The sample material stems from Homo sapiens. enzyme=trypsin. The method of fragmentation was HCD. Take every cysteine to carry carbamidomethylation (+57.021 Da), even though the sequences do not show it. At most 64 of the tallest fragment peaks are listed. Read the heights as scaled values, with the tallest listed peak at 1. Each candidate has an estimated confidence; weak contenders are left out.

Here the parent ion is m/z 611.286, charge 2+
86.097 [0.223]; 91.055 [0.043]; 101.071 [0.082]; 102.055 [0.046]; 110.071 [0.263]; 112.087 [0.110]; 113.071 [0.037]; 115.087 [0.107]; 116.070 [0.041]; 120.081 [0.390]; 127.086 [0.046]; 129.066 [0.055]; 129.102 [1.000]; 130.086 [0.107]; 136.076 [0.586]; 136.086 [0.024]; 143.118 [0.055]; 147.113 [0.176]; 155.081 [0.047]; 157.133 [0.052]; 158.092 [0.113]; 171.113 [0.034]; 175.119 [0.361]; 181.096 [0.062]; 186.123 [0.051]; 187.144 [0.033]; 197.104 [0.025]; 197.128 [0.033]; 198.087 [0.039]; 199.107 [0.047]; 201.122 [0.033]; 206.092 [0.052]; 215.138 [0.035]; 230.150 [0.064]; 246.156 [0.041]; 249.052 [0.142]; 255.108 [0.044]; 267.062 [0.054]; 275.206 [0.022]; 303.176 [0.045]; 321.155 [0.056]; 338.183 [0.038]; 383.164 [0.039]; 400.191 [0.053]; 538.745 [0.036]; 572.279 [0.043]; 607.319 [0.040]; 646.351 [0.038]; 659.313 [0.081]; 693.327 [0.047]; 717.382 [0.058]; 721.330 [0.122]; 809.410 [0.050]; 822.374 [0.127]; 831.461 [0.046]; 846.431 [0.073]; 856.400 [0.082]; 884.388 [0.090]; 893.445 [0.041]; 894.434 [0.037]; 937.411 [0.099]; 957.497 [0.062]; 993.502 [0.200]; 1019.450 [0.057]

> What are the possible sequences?
1. AGRDYSAYYR, 99%

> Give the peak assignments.
ion	m/z
a2	101.07
Imm-R-NH3	112.09
b2	129.07
Imm-Y	136.08
y1-NH3	158.09
y1	175.12
y2-NH3	321.16
y2	338.18
b4-NH3	383.16
b4	400.19
y8-NH3^2	538.75
y4	572.28
y5	659.31
a7	693.33
b7	721.33
y6	822.37
b8	884.39
y7	937.41

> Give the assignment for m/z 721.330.
Peak m/z 721.330 -> b7: the first 7 residues (AGRDYSA), charge 1+.

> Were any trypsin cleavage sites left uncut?
Cleavage was missed after R3, for a total of 1.

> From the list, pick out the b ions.
b2, b4, b7 and b8.